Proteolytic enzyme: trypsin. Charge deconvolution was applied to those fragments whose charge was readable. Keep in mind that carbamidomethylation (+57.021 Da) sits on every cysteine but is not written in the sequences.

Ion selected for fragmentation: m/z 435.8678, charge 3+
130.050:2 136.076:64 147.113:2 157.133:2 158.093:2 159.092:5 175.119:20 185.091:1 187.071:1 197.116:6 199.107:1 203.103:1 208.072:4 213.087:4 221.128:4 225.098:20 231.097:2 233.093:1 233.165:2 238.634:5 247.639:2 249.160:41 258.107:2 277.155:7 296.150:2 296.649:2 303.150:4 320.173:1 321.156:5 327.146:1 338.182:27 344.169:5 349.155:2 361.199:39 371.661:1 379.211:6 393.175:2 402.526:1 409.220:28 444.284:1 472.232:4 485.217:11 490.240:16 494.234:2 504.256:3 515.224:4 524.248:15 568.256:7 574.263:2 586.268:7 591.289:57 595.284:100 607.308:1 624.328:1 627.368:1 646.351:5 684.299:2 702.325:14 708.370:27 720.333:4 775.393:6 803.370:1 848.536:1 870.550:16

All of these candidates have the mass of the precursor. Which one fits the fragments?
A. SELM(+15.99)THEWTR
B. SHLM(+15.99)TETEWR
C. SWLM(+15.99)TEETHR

Best fit: B
Matches (b and y ions) = 3 for A, 10 for B and 1 for C.

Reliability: confident
Peak assignments: 175.119 -> y1 | 361.199 -> y2 | 490.240 -> y3 | 591.289 -> y4 | 296.150 -> y4 2+ | 720.333 -> y5 | 225.098 -> b2 | 338.182 -> b3 | 485.217 -> b4 | 586.268 -> b5 | 158.093 -> y1-NH3 | 344.169 -> y2-NH3 | 472.232 -> y3-H2O | 574.263 -> y4-NH3 | 702.325 -> y5-H2O | 803.370 -> y6-H2O | 320.173 -> b3-H2O | 568.256 -> b5-H2O | 349.155 -> b6-H2O 2+ | 159.092 -> immonium W